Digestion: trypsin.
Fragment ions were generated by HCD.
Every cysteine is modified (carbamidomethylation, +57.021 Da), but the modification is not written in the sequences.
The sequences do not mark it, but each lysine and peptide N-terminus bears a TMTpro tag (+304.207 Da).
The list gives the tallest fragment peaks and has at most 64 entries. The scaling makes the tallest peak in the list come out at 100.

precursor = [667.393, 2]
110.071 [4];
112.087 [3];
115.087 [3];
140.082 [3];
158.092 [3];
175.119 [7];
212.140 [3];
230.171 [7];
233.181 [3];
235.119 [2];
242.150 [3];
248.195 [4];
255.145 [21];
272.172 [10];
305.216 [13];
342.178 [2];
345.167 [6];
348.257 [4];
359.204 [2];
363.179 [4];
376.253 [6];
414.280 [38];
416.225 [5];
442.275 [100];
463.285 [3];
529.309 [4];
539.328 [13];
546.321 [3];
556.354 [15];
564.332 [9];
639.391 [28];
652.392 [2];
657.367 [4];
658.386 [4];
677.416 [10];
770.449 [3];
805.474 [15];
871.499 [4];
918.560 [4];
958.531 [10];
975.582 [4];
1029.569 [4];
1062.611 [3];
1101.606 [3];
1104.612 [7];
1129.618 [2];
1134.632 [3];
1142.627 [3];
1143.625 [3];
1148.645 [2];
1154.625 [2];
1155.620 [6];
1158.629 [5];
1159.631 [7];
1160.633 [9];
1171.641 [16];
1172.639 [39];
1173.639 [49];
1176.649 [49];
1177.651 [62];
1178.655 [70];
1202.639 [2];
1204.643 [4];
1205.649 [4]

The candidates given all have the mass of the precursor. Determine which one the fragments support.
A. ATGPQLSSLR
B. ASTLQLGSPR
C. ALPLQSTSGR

Result: B, ASTLQLGSPR.

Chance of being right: 99%
Annotation: 112.087 immonium R-NH3; 158.092 y1-NH3; 175.119 y1; 255.145 y2-NH3; 272.172 y2; 305.216 cleaved tag; 342.178 y3-NH3; 348.257 a1; 359.204 y3; 376.253 b1; 416.225 y4; 463.285 b2; 529.309 y5; 546.321 b3-H2O; 564.332 b3; 657.367 y6; 658.386 prec-H2O 2+; 677.416 b4; 770.449 y7; 805.474 b5; 871.499 y8; 918.560 b6; 958.531 y9; 975.582 b7; 1062.611 b8; 1142.627 b9-NH3; 1143.625 b9-NH3 13C